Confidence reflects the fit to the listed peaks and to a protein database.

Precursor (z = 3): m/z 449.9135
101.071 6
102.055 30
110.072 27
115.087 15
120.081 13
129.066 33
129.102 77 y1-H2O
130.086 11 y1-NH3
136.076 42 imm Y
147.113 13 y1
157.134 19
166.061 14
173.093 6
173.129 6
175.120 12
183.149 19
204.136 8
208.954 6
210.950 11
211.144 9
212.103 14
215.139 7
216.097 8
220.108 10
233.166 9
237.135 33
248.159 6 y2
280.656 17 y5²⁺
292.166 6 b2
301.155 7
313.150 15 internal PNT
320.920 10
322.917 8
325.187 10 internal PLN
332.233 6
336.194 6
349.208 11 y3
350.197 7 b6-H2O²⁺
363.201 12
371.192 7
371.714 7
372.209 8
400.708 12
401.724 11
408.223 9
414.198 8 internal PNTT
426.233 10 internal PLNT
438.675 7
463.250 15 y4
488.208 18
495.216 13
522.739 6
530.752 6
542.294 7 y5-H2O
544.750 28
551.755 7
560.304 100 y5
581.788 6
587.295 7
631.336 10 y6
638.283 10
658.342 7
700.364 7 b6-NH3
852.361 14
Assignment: YKPLNTAPNTTK [0.99]
Modified residues: none
Theoretical neutral mass: 1346.7194 Da
Mass error: -0.6 ppm
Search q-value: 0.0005
Protein's organism: Mus musculus
Observed mass: 1346.719 Da
Order not shown by the fragments: Y1-K2, P3-T6

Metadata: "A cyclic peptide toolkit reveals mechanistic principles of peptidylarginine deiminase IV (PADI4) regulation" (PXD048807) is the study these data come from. The sample derives from Mus musculus. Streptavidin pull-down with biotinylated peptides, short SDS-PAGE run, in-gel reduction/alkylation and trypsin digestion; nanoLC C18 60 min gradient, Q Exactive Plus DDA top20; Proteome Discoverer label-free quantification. Sample conditions: strain: E14 mouse embryonic stem cells; material: cell lysate; genotype: stable expression of human PADI4; extract: cyclic peptide pull-down. Digestion protease: trypsin. Ions fragmented via HCD.